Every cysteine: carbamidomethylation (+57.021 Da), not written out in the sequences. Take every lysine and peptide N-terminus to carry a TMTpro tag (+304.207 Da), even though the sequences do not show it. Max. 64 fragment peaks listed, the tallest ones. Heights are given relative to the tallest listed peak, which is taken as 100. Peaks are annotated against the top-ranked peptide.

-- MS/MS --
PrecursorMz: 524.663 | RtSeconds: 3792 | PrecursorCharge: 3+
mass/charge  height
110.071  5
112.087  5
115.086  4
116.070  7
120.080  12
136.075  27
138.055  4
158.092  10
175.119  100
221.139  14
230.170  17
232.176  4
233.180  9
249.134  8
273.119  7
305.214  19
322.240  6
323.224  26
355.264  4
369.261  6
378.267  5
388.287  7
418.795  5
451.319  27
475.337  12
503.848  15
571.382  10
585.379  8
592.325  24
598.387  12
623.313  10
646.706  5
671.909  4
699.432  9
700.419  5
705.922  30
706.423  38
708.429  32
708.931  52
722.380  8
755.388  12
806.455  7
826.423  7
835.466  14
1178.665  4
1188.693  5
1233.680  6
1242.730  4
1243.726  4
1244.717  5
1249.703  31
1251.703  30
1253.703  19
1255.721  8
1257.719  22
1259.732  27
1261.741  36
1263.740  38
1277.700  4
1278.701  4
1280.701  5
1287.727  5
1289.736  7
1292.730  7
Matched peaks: 112.087: imm. R-NH3 | 136.075: imm. Y | 158.092: y1-NH3 | 175.119: y1 | 273.119: y2-NH3 | 305.214: cleaved tag | 369.261: b1++ | 475.337: b3++ | 503.848: b4++ | 585.379: b5++ | 623.313: y5 | 699.432: b7++ | 722.380: y6 | 835.466: y7
Matches:
* KLVGYLDR (confident)
PTMs: only the fixed ones
Elemental formula: C60[13C]14H124N14[15N]4O18
Calculated mass: 1570.9692 Da
Protein match: Prosaposin (PSAP, P07602)
Measured neutral mass: 1570.967 Da
Stretches of unproven order: L6-D7

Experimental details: Sampled organism(s): Homo sapiens. Protease used: trypsin. The instrument was Orbitrap Exploris 480, and the fragmentation method was HCD.